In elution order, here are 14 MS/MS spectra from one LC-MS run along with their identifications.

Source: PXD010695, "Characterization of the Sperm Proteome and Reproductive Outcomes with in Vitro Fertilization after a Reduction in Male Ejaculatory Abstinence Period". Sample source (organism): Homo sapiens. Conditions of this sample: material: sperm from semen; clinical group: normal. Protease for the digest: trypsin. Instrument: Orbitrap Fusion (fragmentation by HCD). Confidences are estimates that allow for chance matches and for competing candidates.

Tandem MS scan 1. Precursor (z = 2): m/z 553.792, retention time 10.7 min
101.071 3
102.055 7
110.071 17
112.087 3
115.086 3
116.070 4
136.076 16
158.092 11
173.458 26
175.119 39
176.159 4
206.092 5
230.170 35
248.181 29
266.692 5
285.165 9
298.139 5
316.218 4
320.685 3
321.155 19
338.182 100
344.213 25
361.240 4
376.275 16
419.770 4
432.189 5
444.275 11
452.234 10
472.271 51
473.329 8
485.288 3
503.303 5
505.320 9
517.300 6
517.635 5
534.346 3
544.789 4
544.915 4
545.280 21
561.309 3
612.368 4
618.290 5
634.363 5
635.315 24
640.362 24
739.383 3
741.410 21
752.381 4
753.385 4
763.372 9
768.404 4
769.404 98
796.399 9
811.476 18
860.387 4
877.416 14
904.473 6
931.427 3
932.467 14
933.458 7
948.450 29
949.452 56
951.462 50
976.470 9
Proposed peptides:
1. (+229.16)-NQPAEYR, 0.95
Formula: C45[13C]4H76N13[15N]O15 | Precursor neutral mass: 1105.569 Da | Residues whose order the peaks leave open: P3-A4
Fragment ions: {"175.119": "y_1", "338.182": "y_2", "635.315": "y_5", "763.372": "y_6", "344.213": "b_1", "472.271": "b_2", "640.362": "b_4", "769.404": "b_5", "932.467": "b_6", "158.092": "y_1-NH3", "321.155": "y_2-NH3", "618.290": "y_5-NH3", "752.381": "b_5-NH3", "316.218": "a_1", "444.275": "a_2", "612.368": "a_4", "741.410": "a_5", "904.473": "a_6", "544.789": "parent-H2O++", "545.280": "parent-NH3++", "298.139": "int PAE", "101.071": "Imm-Q", "102.055": "Imm-E", "112.087": "Imm-R-NH3", "136.076": "Imm-Y", "230.170": "tag ion"}

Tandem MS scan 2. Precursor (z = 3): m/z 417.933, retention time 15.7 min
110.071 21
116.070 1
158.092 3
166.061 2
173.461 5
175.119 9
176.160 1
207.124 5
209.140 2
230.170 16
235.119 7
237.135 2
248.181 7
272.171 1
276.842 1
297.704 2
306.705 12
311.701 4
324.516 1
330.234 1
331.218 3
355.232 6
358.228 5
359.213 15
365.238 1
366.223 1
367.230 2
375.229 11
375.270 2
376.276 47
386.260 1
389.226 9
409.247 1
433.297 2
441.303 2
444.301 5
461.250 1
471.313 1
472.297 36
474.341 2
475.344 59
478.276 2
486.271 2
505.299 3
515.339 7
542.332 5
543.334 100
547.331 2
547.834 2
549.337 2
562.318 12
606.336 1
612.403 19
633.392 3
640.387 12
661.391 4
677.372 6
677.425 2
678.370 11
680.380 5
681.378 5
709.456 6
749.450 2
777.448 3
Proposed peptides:
1. (+229.16)-ELAPHVK(+229.16), 0.99
Formula: C52[13C]8H100N12[15N]2O14 | Precursor neutral mass: 1250.777 Da | Residues whose order the peaks leave open: none
Fragment ions: {"376.276": "y_1", "475.344": "y_2", "612.403": "y_3", "306.705": "y_3++", "709.456": "y_4", "355.232": "y_4++", "359.213": "b_1", "472.297": "b_2", "543.334": "b_3", "640.387": "b_4", "777.448": "b_5", "389.226": "b_5++", "331.218": "a_1", "444.301": "a_2", "515.339": "a_3", "749.450": "a_5", "207.124": "int PH-CO", "209.140": "int HV-CO", "235.119": "int PH", "237.135": "int HV", "110.071": "Imm-H", "230.170": "tag ion"}

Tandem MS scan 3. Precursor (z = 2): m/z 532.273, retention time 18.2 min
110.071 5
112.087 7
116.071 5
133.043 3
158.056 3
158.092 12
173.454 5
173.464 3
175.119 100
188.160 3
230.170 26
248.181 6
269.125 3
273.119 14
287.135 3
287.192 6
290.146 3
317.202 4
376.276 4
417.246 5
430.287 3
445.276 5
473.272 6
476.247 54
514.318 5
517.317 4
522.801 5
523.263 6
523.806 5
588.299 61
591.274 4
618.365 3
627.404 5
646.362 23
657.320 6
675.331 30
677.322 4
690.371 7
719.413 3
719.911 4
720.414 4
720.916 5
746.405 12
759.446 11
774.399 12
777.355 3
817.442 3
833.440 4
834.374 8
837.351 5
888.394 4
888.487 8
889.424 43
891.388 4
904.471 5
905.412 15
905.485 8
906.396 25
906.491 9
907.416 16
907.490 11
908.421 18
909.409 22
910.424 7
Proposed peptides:
1. (+229.16)-GWDSVDR, 0.99
Formula: C43[13C]4H71N12[15N]O15 | Precursor neutral mass: 1062.531 Da | Residues whose order the peaks leave open: none
Fragment ions: {"175.119": "y_1", "290.146": "y_2", "476.247": "y_4", "591.274": "y_5", "777.355": "y_6", "287.192": "b_1", "473.272": "b_2", "588.299": "b_3", "675.331": "b_4", "774.399": "b_5", "889.424": "b_6", "158.092": "y_1-NH3", "273.119": "y_2-NH3", "287.135": "y_5-H2O++", "657.320": "b_4-H2O", "445.276": "a_2", "746.405": "a_5", "523.263": "parent-H2O++", "112.087": "Imm-R-NH3", "230.170": "tag ion"}

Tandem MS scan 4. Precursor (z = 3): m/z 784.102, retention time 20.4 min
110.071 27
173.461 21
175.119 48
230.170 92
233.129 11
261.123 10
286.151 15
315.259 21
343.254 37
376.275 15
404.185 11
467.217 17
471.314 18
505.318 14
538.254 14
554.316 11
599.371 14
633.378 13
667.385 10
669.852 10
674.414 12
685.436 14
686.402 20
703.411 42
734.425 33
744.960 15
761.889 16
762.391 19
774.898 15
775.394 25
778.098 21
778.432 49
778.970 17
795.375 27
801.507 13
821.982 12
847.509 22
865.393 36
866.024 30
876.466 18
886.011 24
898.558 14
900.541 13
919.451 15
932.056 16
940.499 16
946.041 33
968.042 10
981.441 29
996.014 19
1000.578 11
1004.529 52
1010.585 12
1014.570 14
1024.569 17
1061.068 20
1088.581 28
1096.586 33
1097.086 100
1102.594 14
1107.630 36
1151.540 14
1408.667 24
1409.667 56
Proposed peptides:
1. (+229.16)-IQQSVLNK(+229.16)GESQYNQR, 0.99
Formula: C95[13C]8H170N28[15N]2O32 | Precursor neutral mass: 2349.284 Da | Residues whose order the peaks leave open: V5-L6, G9-E10, Y13-N14
Fragment ions: {"175.119": "y_1", "795.375": "y_6", "981.441": "y_8", "669.852": "y_9++", "876.466": "y_13++", "940.499": "y_14++", "1004.529": "y_15++", "343.254": "b_1", "471.314": "b_2", "599.371": "b_3", "686.402": "b_4", "898.558": "b_6", "685.436": "b_8++", "821.982": "b_11++", "886.011": "b_12++", "1024.569": "b_14++", "286.151": "y_2-NH3", "774.898": "y_11-NH3++", "996.014": "y_15-NH3++", "315.259": "a_1", "778.098": "parent-H2O+++", "778.432": "parent-NH3+++", "230.170": "tag ion", "775.394": "y_11-NH3++ isotope"}

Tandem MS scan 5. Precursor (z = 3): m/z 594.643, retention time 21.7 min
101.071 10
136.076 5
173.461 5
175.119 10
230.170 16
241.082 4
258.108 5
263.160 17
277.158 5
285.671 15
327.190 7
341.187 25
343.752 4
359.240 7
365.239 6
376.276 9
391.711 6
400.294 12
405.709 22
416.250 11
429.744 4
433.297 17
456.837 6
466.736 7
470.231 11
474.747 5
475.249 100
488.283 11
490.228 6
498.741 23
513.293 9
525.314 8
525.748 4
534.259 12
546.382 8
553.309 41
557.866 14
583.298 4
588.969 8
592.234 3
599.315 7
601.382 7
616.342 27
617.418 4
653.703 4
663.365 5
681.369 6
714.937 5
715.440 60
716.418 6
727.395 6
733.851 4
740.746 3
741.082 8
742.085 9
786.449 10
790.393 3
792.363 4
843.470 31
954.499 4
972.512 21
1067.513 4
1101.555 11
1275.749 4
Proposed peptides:
1. (+229.16)-WHQEEGAVQEALR, 0.99
Formula: C75[13C]4H121N22[15N]O24 | Precursor neutral mass: 1780.907 Da | Residues whose order the peaks leave open: A11-L12
Fragment ions: {"175.119": "y_1", "359.240": "y_3", "488.283": "y_4", "616.342": "y_5", "786.449": "y_7", "843.470": "y_8", "972.512": "y_9", "1101.555": "y_10", "416.250": "b_1", "553.309": "b_2", "277.158": "b_2++", "681.369": "b_3", "341.187": "b_3++", "405.709": "b_4++", "470.231": "b_5++", "498.741": "b_6++", "1067.513": "b_7", "534.259": "b_7++", "599.315": "y_5-NH3", "954.499": "y_9-H2O", "490.228": "b_6-NH3++", "525.748": "b_7-NH3++", "525.314": "a_2", "588.969": "parent-NH3+++", "258.108": "int QE", "101.071": "Imm-Q", "230.170": "tag ion"}

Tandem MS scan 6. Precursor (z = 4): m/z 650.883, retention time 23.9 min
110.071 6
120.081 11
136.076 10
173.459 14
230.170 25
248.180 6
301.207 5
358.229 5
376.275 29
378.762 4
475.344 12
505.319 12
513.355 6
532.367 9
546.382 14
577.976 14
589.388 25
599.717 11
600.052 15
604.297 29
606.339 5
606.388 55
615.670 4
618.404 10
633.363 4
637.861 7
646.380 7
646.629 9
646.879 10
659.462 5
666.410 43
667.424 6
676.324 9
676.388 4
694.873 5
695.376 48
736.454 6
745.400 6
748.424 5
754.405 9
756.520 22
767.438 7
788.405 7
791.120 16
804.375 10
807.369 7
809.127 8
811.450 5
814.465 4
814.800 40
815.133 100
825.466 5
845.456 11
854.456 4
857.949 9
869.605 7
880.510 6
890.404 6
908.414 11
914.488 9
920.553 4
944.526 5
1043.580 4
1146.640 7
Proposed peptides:
1. (+229.16)-AMGDAEIK(+229.16)DGERLPLAVK(+229.16), 0.99
Formula: C106[13C]12H201N26[15N]3O33S | Precursor neutral mass: 2599.503 Da | Residues whose order the peaks leave open: M2-D4, A5-E6, I7-K8, G10-E11
Fragment ions: {"376.275": "y_1", "475.344": "y_2", "546.382": "y_3", "659.462": "y_4", "756.520": "y_5", "378.762": "y_5++", "869.605": "y_6", "513.355": "y_7++", "606.388": "y_9++", "599.717": "y_12+++", "666.410": "y_14+++", "767.438": "y_17+++", "301.207": "b_1", "604.297": "b_4", "804.375": "b_6", "637.861": "b_8++", "695.376": "b_9++", "788.405": "b_11++", "577.976": "b_12+++", "615.670": "b_13+++", "857.949": "b_12-NH3++", "914.488": "b_13-NH3++", "646.380": "parent-H2O++++", "646.629": "parent-NH3++++", "230.170": "tag ion", "600.052": "y_12+++ isotope", "646.879": "parent-NH3++++ isotope"}

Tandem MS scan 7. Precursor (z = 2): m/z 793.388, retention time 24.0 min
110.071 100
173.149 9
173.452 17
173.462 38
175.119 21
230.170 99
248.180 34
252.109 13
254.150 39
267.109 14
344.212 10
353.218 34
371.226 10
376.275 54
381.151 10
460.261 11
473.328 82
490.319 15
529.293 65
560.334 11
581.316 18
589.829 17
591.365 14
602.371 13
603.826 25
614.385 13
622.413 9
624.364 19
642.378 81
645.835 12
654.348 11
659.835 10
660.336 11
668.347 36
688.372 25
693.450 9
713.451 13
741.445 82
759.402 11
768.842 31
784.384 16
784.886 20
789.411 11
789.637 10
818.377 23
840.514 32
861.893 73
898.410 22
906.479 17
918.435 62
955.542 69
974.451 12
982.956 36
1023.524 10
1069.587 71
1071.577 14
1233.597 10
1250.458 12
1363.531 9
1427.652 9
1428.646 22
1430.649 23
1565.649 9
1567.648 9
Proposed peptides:
1. (+229.16)-TELDTFSEC(+57.02)VR, 0.90
Formula: C64[13C]4H109N16[15N]O24S | Precursor neutral mass: 1584.761 Da | Residues whose order the peaks leave open: T1-E2, L3-D4, T5-S7, E8-V10
Fragment ions: {"175.119": "y_1", "898.410": "y_7", "460.261": "b_2", "688.372": "b_4", "1023.524": "b_7", "784.384": "parent-H2O++", "230.170": "tag ion", "784.886": "parent-H2O++ isotope"}

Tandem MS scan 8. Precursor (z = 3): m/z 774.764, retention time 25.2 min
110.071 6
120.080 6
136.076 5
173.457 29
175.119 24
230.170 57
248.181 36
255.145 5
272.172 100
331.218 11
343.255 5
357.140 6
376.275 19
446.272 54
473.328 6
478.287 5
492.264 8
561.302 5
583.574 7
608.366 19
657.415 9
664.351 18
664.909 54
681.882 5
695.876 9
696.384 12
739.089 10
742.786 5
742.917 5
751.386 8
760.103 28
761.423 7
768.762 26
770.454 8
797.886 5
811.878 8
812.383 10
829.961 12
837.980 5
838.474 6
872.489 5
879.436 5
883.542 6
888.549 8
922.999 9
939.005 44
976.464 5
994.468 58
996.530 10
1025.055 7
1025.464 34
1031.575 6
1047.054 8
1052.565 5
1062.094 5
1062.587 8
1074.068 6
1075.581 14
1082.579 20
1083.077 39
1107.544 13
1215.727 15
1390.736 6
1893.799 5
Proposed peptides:
1. (+229.16)-TFGESQDLPLK(+229.16)SDLGTR, 0.99
Formula: C96[13C]8H170N24[15N]2O33 | Precursor neutral mass: 2321.270 Da | Residues whose order the peaks leave open: G3-E4, P9-K11, L14-T16
Fragment ions: {"175.119": "y_1", "446.272": "y_4", "561.302": "y_5", "1215.727": "y_9", "608.366": "y_9++", "664.909": "y_10++", "829.961": "y_13++", "922.999": "y_15++", "996.530": "y_16++", "331.218": "b_1", "478.287": "b_2", "664.351": "b_4", "751.386": "b_5", "879.436": "b_6", "994.468": "b_7", "1107.544": "b_8", "837.980": "b_11++", "939.005": "b_13++", "976.464": "b_7-H2O", "872.489": "b_12-H2O++", "768.762": "parent-H2O+++", "883.542": "int PLK(+229.16)SDL", "120.080": "Imm-F", "230.170": "tag ion"}

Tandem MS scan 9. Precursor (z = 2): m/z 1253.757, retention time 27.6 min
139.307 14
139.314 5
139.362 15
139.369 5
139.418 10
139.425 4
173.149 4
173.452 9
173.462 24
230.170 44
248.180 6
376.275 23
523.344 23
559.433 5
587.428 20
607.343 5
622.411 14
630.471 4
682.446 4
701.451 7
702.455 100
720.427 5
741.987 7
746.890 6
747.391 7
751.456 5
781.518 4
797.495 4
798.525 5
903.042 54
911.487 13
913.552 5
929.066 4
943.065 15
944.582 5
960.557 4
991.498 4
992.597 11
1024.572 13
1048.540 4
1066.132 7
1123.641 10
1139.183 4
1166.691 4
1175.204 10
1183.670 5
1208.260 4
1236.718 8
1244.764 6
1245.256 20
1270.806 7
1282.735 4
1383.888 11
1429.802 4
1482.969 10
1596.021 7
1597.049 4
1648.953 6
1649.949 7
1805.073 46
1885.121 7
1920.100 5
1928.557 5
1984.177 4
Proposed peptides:
1. (+229.16)-K(+229.16)DPNK(+229.16)LVLC(+57.02)EVFK(+229.16), 0.90
Formula: C104[13C]16H200N22[15N]4O28S | Precursor neutral mass: 2505.499 Da | Residues whose order the peaks leave open: P3-N4
Fragment ions: {"376.275": "y_1", "523.344": "y_2", "622.411": "y_3", "751.456": "y_4", "911.487": "y_5", "1024.572": "y_6", "1123.641": "y_7", "1236.718": "y_8", "797.495": "y_9++", "1805.073": "y_11", "903.042": "y_11++", "1920.100": "y_12", "960.557": "y_12++", "587.428": "b_1", "702.455": "b_2", "913.552": "b_4", "1270.806": "b_5", "1383.888": "b_6", "1482.969": "b_7", "741.987": "b_7++", "798.525": "b_8++", "1885.121": "b_10", "943.065": "b_10++", "1984.177": "b_11", "992.597": "b_11++", "1066.132": "b_12++", "559.433": "a_1", "1244.764": "parent-H2O++", "1245.256": "parent-NH3++", "682.446": "int PNK(+229.16)L", "781.518": "int PNK(+229.16)LV", "230.170": "tag ion"}

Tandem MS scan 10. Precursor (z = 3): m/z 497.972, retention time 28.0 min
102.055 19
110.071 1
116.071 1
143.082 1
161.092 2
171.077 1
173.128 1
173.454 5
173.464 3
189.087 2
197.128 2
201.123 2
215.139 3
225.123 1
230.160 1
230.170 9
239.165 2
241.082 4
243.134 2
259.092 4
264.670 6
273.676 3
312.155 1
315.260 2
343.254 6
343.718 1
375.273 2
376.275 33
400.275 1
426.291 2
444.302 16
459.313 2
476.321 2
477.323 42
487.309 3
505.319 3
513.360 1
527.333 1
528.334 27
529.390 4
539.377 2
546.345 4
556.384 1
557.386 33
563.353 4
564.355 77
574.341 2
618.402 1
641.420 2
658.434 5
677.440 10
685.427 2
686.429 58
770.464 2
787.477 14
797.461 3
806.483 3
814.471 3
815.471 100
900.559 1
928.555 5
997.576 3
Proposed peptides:
1. (+229.16)-LTLEELSTK(+229.16), 0.99
Formula: C61[13C]8H120N12[15N]2O21 | Precursor neutral mass: 1490.894 Da | Residues whose order the peaks leave open: none
Fragment ions: {"376.275": "y_1", "477.323": "y_2", "239.165": "y_2++", "564.355": "y_3", "677.440": "y_4", "806.483": "y_5", "343.254": "b_1", "444.302": "b_2", "557.386": "b_3", "686.429": "b_4", "815.471": "b_5", "928.555": "b_6", "459.313": "y_2-H2O", "230.160": "y_2-H2O++", "546.345": "y_3-H2O", "273.676": "y_3-H2O++", "426.291": "b_2-H2O", "539.377": "b_3-H2O", "797.461": "b_5-H2O", "997.576": "b_7-H2O", "315.260": "a_1", "529.390": "a_3", "658.434": "a_4", "787.477": "a_5", "900.559": "a_6", "161.092": "int ST-CO", "171.077": "int ST-H2O", "173.128": "int LS-CO", "189.087": "int ST", "197.128": "int TL-H2O", "201.123": "int LS", "215.139": "int TL", "225.123": "int LE-H2O", "241.082": "int EE-H2O", "243.134": "int LE", "259.092": "int EE", "102.055": "Imm-E", "230.170": "tag ion"}

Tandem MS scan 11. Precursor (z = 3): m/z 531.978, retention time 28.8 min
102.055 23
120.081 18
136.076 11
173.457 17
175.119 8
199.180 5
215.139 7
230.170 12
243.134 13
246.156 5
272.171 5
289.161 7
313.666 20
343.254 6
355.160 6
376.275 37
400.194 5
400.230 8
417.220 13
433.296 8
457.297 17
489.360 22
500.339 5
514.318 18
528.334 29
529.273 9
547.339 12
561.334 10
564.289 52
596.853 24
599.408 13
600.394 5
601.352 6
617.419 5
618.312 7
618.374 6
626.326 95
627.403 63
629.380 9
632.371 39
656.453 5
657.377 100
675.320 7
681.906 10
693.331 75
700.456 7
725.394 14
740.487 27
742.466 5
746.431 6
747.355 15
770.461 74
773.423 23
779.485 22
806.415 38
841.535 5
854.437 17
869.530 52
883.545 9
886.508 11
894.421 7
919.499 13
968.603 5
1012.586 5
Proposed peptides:
1. (+229.16)-GLGGLLEVPEQPR, 0.99
Formula: C68[13C]4H121N18[15N]O21 | Precursor neutral mass: 1592.912 Da | Residues whose order the peaks leave open: G1-G3
Fragment ions: {"175.119": "y_1", "272.171": "y_2", "400.230": "y_3", "529.273": "y_4", "626.326": "y_5", "313.666": "y_5++", "725.394": "y_6", "854.437": "y_7", "457.297": "b_3", "514.318": "b_4", "627.403": "b_5", "740.487": "b_6", "869.530": "b_7", "968.603": "b_8", "599.408": "a_5", "841.535": "a_7", "355.160": "int PEQ", "102.055": "Imm-E", "230.170": "tag ion"}

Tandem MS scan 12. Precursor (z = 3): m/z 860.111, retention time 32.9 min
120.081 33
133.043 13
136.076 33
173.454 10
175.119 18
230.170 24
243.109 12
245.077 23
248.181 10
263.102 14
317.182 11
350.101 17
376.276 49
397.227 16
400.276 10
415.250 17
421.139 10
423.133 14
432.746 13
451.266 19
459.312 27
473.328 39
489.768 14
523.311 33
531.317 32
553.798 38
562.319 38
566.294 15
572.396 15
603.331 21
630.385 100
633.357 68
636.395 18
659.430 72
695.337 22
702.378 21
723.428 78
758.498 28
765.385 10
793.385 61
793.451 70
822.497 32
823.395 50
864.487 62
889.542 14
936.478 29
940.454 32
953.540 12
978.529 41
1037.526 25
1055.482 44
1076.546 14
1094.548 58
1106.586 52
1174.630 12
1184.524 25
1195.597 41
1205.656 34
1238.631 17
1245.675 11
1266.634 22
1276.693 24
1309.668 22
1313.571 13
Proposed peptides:
1. (+229.16)-GLMVYANQVASDM(+15.99)MVSLM(+15.99)K(+229.16), 0.90
2. (+229.16)-GLMVYANQVASDMM(+15.99)VSLM(+15.99)K(+229.16), 0.10
The peaks do not settle the modification site.
Formula: C105[13C]8H190N24[15N]2O33S4 | Precursor neutral mass: 2577.311 Da | Residues whose order the peaks leave open: G1-L2, S11-M13
Fragment ions, taking the likeliest candidate: {"376.276": "y_1", "523.311": "y_2", "636.395": "y_3", "723.428": "y_4", "822.497": "y_5", "953.540": "y_6", "400.276": "b_2", "531.317": "b_3", "630.385": "b_4", "793.451": "b_5", "864.487": "b_6", "978.529": "b_7", "1106.586": "b_8", "1205.656": "b_9", "1276.693": "b_10", "459.312": "y_2-CH4SO", "572.396": "y_3-CH4SO", "659.430": "y_4-CH4SO", "758.498": "y_5-CH4SO", "889.542": "y_6-CH4SO", "1238.631": "y_9-CH4SO", "1309.668": "y_10-CH4SO", "350.101": "int SDM(+15.99)", "421.139": "int ASDM(+15.99)", "136.076": "Imm-Y", "230.170": "tag ion"}
Probable second peptide in the scan: (+229.16)-NAFAC(+57.02)FDEEATGTIQEDYLR [z=3] - y_1 175.119, b_2 415.250, y_3 451.266, b_3 562.319, y_4 566.294, b_4 633.357, y_5 695.337, b_5 793.385, y_6 823.395, y_7 936.478, b_6 940.454, y_8 1037.526, b_7 1055.482, y_9 1094.548, b_8 1184.524, y_10 1195.597, y_11 1266.634, b_9 1313.571

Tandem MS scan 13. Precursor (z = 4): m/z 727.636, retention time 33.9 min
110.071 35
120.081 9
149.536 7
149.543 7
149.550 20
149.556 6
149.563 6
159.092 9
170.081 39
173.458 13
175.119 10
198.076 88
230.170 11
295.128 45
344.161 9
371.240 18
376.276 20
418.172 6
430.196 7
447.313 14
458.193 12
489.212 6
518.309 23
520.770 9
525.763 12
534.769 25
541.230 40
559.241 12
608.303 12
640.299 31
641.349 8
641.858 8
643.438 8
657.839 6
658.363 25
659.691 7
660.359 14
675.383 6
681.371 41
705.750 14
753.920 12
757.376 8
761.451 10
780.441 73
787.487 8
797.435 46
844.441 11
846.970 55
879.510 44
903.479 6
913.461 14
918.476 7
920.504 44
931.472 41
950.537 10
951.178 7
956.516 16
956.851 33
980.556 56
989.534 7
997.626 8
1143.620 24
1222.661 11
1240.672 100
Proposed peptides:
1. (+229.16)-AIEDWSHFVSSAGEFK(+229.16)LPC(+57.02)LR, 0.90
Formula: C127[13C]8H205N31[15N]2O36S | Precursor neutral mass: 2906.515 Da | Residues whose order the peaks leave open: A1-D4, S11-L20
Fragment ions: {"175.119": "y_1", "753.920": "y_11++", "797.435": "y_12++", "846.970": "y_13++", "920.504": "y_14++", "659.691": "y_15+++", "658.363": "b_4", "844.441": "b_5", "931.472": "b_6", "534.769": "b_7++", "608.303": "b_8++", "657.839": "b_9++", "641.349": "y_5-NH3", "913.461": "b_6-H2O", "525.763": "b_7-H2O++", "903.479": "a_6", "110.071": "Imm-H", "120.081": "Imm-F", "159.092": "Imm-W", "230.170": "tag ion"}

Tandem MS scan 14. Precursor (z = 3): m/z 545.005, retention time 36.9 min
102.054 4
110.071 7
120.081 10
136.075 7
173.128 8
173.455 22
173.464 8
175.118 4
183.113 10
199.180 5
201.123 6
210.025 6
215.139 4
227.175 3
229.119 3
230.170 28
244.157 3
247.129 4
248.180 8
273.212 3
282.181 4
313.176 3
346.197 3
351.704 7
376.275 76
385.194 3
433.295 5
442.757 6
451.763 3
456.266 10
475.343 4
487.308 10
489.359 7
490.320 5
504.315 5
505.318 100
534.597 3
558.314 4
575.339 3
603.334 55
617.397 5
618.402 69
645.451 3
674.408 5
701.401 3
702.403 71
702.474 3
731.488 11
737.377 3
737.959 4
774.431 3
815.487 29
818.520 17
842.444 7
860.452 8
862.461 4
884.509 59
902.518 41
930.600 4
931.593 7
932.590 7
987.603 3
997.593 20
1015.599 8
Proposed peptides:
1. (+229.16)-PEFVLSLLEK(+229.16), 0.99
Formula: C72[13C]8H131N13[15N]2O20 | Precursor neutral mass: 1631.993 Da | Residues whose order the peaks leave open: P1-E2
Fragment ions: {"376.275": "y_1", "505.318": "y_2", "618.402": "y_3", "731.488": "y_4", "818.520": "y_5", "931.593": "y_6", "456.266": "b_2", "603.334": "b_3", "702.403": "b_4", "815.487": "b_5", "902.518": "b_6", "1015.599": "b_7", "487.308": "y_2-H2O", "244.157": "y_2-H2O++", "884.509": "b_6-H2O", "997.593": "b_7-H2O", "575.339": "a_3", "674.408": "a_4", "987.603": "a_7", "173.128": "int LS-CO", "183.113": "int LS-H2O", "199.180": "int LL-CO", "201.123": "int LS", "227.175": "int LL", "102.054": "Imm-E", "120.081": "Imm-F", "230.170": "tag ion", "932.590": "y_6 isotope"}